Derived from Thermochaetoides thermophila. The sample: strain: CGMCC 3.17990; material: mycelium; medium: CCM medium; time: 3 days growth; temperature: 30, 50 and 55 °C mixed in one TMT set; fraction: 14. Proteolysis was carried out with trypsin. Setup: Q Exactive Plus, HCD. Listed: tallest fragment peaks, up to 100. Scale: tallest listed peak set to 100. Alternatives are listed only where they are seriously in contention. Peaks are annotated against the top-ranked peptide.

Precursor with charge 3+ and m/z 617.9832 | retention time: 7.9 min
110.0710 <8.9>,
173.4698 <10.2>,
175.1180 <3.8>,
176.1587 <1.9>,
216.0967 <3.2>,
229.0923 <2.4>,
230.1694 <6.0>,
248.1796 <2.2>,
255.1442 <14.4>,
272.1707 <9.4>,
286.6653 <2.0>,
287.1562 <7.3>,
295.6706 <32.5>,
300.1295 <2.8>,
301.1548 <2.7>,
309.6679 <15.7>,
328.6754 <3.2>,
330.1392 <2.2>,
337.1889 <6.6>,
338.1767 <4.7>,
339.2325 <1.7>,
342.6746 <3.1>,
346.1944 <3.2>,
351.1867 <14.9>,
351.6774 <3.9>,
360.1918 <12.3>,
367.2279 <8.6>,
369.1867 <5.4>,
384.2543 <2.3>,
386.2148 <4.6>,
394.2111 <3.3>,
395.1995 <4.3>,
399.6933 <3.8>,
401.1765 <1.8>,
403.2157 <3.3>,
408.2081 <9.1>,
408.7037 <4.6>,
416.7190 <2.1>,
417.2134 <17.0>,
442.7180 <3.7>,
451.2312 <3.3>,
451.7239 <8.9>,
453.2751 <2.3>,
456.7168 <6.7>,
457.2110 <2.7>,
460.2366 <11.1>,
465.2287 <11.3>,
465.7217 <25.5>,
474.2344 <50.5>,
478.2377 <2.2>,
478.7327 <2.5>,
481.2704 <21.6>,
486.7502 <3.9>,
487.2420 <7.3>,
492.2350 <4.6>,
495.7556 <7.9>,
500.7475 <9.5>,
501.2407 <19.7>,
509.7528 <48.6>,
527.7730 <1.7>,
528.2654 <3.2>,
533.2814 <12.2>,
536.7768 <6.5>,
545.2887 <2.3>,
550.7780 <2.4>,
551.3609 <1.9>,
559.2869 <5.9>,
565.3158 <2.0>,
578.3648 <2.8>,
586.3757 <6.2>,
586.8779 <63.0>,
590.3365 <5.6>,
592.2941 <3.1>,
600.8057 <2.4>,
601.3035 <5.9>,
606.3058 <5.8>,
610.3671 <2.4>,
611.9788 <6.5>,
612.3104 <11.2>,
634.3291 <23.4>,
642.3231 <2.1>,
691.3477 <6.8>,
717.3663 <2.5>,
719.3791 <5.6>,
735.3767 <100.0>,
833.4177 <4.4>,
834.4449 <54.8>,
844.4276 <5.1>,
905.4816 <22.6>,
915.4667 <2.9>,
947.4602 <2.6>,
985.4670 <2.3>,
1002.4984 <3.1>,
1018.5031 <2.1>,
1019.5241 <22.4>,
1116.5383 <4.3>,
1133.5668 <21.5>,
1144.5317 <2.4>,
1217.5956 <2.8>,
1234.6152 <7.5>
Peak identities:
  110.0710 Imm-H
  175.1180 y1
  216.0967 internal TN
  229.0923 internal NN
  230.1694 cleaved tag
  255.1442 y2-17
  272.1707 y2
  300.1295 internal NNA
  301.1548 b3-17^2+
  309.6679 b3^2+
  330.1392 internal TNN
  339.2325 a1
  351.1867 b4-18^2+
  351.6774 b4-17^2+
  360.1918 b4^2+
  367.2279 b1
  369.1867 y3-17
  386.2148 y3
  401.1765 internal TNNA
  408.2081 b5-18^2+
  408.7037 b5-17^2+
  417.2134 b5^2+
  453.2751 a2
  465.2287 b6-18^2+
  465.7217 b6-17^2+
  474.2344 b6^2+
  481.2704 b2
  500.7475 b7-18^2+
  501.2407 b7-17^2+
  509.7528 b7^2+
  533.2814 y4
  550.7780 b8-17^2+
  559.2869 b8^2+
  590.3365 a3
  600.8057 b9-18^2+
  601.3035 b3-17
  611.9788 precursor-18^3+
  612.3104 precursor-17^3+
  634.3291 y5
  717.3663 y6-18
  719.3791 b4
  735.3767 y6
  833.4177 b5
  834.4449 y7
  905.4816 y8
  947.4602 b6
  1002.4984 y9-17
  1018.5031 b7
  1019.5241 y9
  1116.5383 y10-17
  1133.5668 y10
  1217.5956 y11-17
  1234.6152 y11
Peptide: [TMT6plex]-HNHTNNAVTTFNPR
Conf.: 99%
Modifications: a TMT 6/10/11-plex tag on the N-terminus; Formula: C76[13C]4H123N26[15N]O24; Monoisotopic mass: 1850.9339 Da; Precursor mass error: -3.3 ppm; Cleavages seen: 13 of 13